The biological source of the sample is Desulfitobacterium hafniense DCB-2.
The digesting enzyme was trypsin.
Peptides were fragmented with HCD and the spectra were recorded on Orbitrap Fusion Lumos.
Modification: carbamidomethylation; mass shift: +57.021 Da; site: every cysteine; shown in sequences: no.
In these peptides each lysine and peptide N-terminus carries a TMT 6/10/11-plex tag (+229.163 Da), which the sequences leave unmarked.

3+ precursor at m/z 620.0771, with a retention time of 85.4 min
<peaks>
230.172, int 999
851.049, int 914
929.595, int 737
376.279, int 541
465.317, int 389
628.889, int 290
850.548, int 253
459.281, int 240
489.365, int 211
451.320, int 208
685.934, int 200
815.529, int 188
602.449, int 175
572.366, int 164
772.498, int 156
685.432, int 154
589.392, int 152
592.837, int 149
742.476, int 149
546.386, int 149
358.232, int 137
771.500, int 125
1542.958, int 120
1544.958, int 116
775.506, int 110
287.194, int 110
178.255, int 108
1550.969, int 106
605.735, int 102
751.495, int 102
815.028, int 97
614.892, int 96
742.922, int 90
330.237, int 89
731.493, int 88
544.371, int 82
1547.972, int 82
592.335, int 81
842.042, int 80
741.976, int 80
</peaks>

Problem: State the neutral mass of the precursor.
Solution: 1857.209 Da [(m/z − 1.00728) × 3].

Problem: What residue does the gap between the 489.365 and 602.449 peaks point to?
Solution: A difference of 113.084 is observed; it matches leucine or isoleucine (L/I), residue mass 113.084.

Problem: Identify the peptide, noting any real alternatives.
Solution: GATLKPTELIK (almost certain, 99%)

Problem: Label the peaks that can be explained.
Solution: [(230.172, "whole tag"), (929.595, "y6"), (376.279, "y1"), (465.317, "b5^2"), (628.889, "b8^2"), (459.281, "b3"), (489.365, "y2"), (685.934, "b9^2 13C"), (602.449, "y3"), (572.366, "b4"), (685.432, "b9^2"), (358.232, "b2"), (287.194, "b1"), (330.237, "a2"), (731.493, "y4"), (544.371, "a4"), (741.976, "b10^2")]

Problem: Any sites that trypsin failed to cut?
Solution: Zero.

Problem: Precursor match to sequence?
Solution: m/z (calc) = 620.0709; error = +10.1 ppm.

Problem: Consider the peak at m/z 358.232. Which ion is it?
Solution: At m/z 358.232 the ion is b2, which denotes the first 2 residues (GA), charge 1+.